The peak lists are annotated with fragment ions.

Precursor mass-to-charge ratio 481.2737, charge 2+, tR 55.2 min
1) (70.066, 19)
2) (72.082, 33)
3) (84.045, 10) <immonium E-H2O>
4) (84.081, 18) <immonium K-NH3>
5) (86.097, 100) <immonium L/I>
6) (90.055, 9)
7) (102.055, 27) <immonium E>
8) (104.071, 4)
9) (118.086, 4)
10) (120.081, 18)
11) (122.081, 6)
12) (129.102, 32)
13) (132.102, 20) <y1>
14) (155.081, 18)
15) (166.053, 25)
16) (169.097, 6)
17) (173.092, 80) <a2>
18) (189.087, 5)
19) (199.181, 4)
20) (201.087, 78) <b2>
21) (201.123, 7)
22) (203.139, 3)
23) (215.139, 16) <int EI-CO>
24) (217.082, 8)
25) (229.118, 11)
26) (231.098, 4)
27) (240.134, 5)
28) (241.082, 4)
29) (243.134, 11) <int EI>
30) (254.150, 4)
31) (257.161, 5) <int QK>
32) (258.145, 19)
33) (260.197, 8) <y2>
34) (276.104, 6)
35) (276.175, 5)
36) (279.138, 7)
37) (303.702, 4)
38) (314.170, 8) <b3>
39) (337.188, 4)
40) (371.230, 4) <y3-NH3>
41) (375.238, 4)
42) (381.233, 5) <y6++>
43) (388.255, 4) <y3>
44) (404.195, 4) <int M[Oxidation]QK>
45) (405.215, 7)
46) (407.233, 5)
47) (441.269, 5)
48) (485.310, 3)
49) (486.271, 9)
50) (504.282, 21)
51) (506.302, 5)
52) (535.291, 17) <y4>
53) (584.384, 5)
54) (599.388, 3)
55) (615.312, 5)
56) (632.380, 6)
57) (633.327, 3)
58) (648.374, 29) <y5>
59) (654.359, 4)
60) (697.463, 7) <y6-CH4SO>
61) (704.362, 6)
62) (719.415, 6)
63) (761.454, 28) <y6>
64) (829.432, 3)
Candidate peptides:
1. AEILM[Oxidation]QKL 99%
Chemical formula: C42H76N10O13S
Mass error: +1.5 ppm
Matched intensity: 56%
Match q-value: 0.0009
Protein's organism: Homo sapiens
Neutral mass: 960.533 Da
Residues whose order the peaks leave open: A1-E2

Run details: The specimen is from Homo sapiens. Sample details: strain: HMy2.C1R transfected with HLA-B*40:02; material: B lymphoblastoid cells; extract: HLA class I-bound peptides (W6/32 immunoaffinity, acid elution). Data were acquired on peptides that had not been treated with a protease. Which instrument and fragmentation? Q Exactive and HCD.